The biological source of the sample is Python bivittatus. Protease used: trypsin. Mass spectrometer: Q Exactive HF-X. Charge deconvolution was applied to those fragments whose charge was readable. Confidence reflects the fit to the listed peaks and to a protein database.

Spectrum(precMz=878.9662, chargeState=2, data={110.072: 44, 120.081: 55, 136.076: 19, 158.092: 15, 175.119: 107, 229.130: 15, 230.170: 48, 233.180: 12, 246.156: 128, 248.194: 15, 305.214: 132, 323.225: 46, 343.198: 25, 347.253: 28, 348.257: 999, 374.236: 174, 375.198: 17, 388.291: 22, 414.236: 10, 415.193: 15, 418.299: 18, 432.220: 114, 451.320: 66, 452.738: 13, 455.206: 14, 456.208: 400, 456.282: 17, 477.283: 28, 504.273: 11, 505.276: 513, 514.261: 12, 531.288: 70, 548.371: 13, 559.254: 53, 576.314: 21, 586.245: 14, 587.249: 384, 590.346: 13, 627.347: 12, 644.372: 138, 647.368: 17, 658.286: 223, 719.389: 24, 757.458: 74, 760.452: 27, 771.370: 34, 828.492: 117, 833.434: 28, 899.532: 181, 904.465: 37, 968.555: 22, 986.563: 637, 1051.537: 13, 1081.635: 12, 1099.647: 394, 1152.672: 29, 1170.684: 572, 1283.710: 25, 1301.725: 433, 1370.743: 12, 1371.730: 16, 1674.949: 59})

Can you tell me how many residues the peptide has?
The peptide has 14 residues.

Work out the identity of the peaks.
mz,ion
175.119,y(1) +R
246.156,y(2) +A
375.198,y(3) +E
432.220,y(4) +G
531.288,y(5) +V
644.372,y(6) +L
757.458,y(7) +I
828.492,y(8) +A
899.532,y(9) +A
986.563,y(10) +S
1099.647,y(11) +L
1170.684,y(12) +A
1301.725,y(13) +M
456.208,b(1) +(+304.21)-C(+47.98)
587.249,b(2) +M
658.286,b(3) +A
771.370,b(4) +L
158.092,y(1)-NH3
229.130,y(2)-NH3
415.193,y(4)-NH3
514.261,y(5)-NH3
627.347,y(6)-NH3
968.555,y(10)-H2O
1081.635,y(11)-H2O
1152.672,y(12)-H2O
1283.710,y(13)-H2O
559.254,a(2)
343.198,internal-ALSA
305.214,cleaved tag

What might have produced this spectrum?
(+304.21)-C(+47.98)MALSAAILVGEAR (0.90)

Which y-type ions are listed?
y1, y2, y3, y4, y5, y6, y7, y8, y9, y10, y11, y12 and y13.